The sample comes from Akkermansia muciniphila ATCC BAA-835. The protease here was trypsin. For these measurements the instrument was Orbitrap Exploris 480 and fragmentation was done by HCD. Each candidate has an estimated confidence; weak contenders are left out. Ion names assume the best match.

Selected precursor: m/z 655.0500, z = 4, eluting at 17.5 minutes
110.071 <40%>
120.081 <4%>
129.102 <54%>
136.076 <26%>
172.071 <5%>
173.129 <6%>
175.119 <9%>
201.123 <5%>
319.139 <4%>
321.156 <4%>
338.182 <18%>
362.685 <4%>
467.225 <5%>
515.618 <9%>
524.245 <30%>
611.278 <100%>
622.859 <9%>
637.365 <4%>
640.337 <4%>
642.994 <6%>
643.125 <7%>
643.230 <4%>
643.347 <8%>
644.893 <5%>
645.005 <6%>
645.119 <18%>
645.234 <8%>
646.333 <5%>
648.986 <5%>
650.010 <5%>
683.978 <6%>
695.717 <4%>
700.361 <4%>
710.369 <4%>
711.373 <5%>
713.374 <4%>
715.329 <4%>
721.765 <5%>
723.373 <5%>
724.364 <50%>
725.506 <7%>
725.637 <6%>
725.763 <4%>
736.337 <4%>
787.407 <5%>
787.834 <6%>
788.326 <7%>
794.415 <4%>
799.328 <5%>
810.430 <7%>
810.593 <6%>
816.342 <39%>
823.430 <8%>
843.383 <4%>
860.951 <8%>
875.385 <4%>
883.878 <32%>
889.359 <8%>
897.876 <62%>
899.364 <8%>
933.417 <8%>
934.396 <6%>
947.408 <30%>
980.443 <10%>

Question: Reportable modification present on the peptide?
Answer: Negative.

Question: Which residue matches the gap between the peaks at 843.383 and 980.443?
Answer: Observed difference: 137.060. Matching residue: histidine (H). Residue mass: 137.059.

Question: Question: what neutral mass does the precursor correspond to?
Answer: (m/z − 1.00728) × 4 = 2616.171 Da.

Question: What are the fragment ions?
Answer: 110.071: immonium H | 120.081: immonium F | 136.076: immonium Y | 172.071: b2 | 173.129: int IS-CO | 175.119: y1 | 201.123: int IS | 319.139: b3 | 321.156: y2-NH3 | 338.182: y2 | 362.685: y6++ | 467.225: y3 | 524.245: y4 | 611.278: y5 | 724.364: y6 | 736.337: b13++ | 787.834: b14++ | 816.342: b15++ | 823.430: y7 | 843.383: b8 | 889.359: b16-NH3++ | 897.876: b16++ | 947.408: b17++ | 980.443: b9

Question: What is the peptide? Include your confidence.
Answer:
#1 GNFASTHQHPHEQCGYVISGEYR (prob. 0.99)

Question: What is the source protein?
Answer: Cupin 2 conserved barrel domain protein (Amuc_0833, B2UQD1), residues 45 to 67.

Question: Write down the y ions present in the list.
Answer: y1, y2, y3, y4, y5, y6 and y7.

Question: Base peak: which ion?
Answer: Peak m/z 611.278 -> y5: the last 5 residues (SGEYR), charge 1+.

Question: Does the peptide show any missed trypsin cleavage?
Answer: None.